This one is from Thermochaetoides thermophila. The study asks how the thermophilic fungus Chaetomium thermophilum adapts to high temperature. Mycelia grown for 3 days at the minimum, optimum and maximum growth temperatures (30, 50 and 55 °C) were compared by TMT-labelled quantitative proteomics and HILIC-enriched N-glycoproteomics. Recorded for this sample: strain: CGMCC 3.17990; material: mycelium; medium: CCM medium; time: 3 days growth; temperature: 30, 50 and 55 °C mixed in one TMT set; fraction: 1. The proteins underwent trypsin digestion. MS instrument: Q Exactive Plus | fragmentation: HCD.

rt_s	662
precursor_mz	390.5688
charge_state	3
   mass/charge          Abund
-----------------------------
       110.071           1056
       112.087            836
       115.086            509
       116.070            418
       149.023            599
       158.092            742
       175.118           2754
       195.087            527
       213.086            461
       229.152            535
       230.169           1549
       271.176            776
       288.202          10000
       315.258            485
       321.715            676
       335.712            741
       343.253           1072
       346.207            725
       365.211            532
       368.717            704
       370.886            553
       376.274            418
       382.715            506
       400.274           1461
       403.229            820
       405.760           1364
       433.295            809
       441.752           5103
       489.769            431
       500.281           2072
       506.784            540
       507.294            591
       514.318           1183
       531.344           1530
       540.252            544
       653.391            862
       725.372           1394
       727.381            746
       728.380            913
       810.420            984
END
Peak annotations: 175.118 is y1, 288.202 is y2, 403.229 is y3, 500.281 is y4, 343.253 is b1, 400.274 is b2, 514.318 is b3, 335.712 is b4^2, 441.752 is b6^2, 158.092 is y1-NH3, 271.176 is y2-NH3, 810.420 is y7-NH3, 653.391 is b4-NH3, 315.258 is a1, 213.086 is PD internal, 112.087 is imm R-NH3, 230.169 is cleaved tag
Match: (+229.16)-LGNRPDLR
Estimated confidence: very strong, 99%
Close rivals: none found
Elemental formula: C47[13C]4H89N16[15N]O14
Explained intensity: 66%
Bonds covered: 7 of 7
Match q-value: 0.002
Protein: General negative regulator of transcription subunit 1 (CTHT_0042750, G0SAL9)
Protein positions: 185-192
Species: Chaetomium thermophilum
Order taken from the database: none